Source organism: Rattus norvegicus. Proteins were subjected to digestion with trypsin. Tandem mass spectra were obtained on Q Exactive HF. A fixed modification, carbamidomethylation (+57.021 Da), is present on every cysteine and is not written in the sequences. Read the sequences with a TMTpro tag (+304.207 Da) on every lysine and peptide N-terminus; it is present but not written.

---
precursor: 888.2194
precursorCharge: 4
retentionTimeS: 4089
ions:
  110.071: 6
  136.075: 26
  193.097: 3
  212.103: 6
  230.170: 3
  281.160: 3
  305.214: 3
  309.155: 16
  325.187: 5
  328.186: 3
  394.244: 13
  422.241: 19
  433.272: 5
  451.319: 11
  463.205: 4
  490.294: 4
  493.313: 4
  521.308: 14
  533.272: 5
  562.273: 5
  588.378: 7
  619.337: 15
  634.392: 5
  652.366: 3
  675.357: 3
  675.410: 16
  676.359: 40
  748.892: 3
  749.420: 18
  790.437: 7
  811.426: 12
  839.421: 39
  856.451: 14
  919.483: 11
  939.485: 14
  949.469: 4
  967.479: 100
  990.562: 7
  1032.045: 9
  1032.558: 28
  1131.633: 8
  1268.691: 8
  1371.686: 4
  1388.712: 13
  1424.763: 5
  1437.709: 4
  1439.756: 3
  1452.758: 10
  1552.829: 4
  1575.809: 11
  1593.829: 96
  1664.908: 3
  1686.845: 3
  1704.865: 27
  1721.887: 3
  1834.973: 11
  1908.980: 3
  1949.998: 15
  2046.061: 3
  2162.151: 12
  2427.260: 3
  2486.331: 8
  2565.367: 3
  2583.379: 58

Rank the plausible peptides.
{"GAGEGYQPPNIVLDIQPGGNHVIEDSHK": 0.99}

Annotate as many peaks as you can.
{"451.319": "y1", "588.378": "y2", "675.410": "y3", "790.437": "y4", "919.483": "y5", "1032.558": "y6", "1131.633": "y7", "1268.691": "y8", "1439.756": "y10", "748.892": "y11++", "1593.829": "y12", "1721.887": "y13", "1834.973": "y14", "1949.998": "y15", "1032.045": "y16++", "2162.151": "y17", "2486.331": "y20", "2583.379": "y21", "433.272": "b2", "490.294": "b3", "619.337": "b4", "676.359": "b5", "839.421": "b6", "967.479": "b7", "1388.712": "b11", "1575.809": "y12-H2O", "1704.865": "y13-NH3", "2046.061": "y16-NH3", "2565.367": "y21-H2O", "949.469": "b7-H2O", "1371.686": "b11-NH3", "811.426": "a6", "939.485": "a7", "212.103": "int(PN)", "309.155": "int(PPN)", "325.187": "int(PNI)", "328.186": "int(VLD)", "422.241": "int(PPNI)", "463.205": "int(PGGNH)", "521.308": "int(PPNIV)", "562.273": "int(PGGNHV)", "634.392": "int(PPNIVL)", "652.366": "int(PNIVLD)", "110.071": "H immonium", "136.075": "Y immonium", "305.214": "intact tag"}